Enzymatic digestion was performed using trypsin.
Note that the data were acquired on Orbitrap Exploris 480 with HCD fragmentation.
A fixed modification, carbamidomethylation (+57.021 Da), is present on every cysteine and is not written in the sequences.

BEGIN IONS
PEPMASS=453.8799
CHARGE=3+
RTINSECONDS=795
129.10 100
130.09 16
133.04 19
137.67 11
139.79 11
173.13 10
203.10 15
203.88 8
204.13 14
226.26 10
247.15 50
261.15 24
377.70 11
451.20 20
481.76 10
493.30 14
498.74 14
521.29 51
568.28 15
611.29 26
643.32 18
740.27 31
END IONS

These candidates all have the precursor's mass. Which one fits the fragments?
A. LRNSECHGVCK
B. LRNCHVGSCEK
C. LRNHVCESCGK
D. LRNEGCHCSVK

C
Count of matched b and y ions: 0 for A, 0 for B, 6 for C and 0 for D.

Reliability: very high
Fragment ions: y2 204.13; y4 451.20; y6 740.27; b4 521.29; b4++ 261.15; b8++ 498.74; y1-H2O 129.10; y1-NH3 130.09; a4 493.30; C(cam) immonium 133.04